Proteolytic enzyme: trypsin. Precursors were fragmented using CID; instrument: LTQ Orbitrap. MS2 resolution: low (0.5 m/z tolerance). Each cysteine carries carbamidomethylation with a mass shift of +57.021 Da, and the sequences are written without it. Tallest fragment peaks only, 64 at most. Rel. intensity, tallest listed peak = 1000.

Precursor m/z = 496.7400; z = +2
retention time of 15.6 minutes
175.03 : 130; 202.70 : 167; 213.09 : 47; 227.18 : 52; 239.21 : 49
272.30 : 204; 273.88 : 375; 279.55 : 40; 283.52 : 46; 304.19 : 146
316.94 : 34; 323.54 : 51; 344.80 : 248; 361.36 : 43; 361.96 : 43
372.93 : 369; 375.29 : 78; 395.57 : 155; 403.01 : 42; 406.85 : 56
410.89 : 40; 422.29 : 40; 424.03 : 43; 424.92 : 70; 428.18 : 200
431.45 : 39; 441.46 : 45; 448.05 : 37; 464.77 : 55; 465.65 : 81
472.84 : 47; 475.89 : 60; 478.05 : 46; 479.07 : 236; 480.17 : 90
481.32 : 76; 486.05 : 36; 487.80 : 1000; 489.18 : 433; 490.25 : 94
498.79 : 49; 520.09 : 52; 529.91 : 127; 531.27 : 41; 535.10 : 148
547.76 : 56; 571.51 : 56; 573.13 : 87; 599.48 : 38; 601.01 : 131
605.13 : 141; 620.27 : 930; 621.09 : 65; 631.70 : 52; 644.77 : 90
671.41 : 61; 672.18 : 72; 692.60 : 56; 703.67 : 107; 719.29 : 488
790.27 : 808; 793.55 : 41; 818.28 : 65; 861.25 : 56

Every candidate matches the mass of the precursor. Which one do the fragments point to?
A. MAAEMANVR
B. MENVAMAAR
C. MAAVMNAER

Option C: MAAVMNAER.

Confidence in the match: 99%
Peak annotations:
y2 +ER: 304.19
y3 +A: 375.29
y4 +N: 489.18
y5 +M: 620.27
y6 +V: 719.29
y7 +A: 790.27
y7(2+): 395.57
y8 +A: 861.25
b3 +MAA: 273.88
b4 +V: 372.93
b8: 818.28
b5-H2O: 486.05
b7-NH3: 672.18
y1 or a2: 175.03
precursor-H2O(2+): 487.80
y4 13C: 490.25
y5 13C: 621.09